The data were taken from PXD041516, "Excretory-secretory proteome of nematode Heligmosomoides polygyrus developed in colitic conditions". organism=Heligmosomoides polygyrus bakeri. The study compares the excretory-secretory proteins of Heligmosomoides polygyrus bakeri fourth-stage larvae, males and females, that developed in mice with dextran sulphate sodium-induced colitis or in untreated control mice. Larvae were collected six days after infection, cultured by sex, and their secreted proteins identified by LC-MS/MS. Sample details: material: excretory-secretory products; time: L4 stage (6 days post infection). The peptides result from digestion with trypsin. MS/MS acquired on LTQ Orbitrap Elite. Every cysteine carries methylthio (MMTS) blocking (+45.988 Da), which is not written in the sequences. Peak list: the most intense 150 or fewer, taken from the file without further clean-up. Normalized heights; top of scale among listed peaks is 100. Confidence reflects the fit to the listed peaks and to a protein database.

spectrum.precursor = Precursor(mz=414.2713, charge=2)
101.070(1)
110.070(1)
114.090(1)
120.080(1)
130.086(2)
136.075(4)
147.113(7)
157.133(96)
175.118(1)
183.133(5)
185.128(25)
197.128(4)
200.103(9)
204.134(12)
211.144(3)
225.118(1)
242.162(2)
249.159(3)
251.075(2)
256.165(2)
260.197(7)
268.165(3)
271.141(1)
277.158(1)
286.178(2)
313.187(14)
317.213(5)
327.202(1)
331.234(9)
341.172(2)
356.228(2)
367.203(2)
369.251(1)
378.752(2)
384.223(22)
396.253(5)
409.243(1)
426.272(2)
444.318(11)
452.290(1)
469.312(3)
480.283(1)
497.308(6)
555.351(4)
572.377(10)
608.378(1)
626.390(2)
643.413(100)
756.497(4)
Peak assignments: 147.11 (y1); 260.20 (y2); 331.23 (y3); 444.32 (y4); 572.38 (y5); 643.41 (y6); 756.50 (y7); 378.75 (y7^2); 185.13 (b2); 256.17 (b3); 384.22 (b4); 497.31 (b5); 130.09 (y1-NH3); 555.35 (y5-NH3); 626.39 (y6-NH3); 480.28 (b5-NH3); 157.13 (a2); 356.23 (a4); 469.31 (a5); 200.10 (int(AQ)); 313.19 (int(IAQ)); 426.27 (int(IAQL)); 101.07 (imm. Q)
Ranked matches:
- AIAQLAIK (99%)
Modifications: none; Precursor mass error: +0.5 ppm; Bonds covered: 7 of 7; Source protein: Malate dehydrogenase (HPBE_LOCUS15304, A0A3P8B629); Organism: Heligmosomoides polygyrus; Neutral mass: 826.528 Da; Order not shown by the fragments: none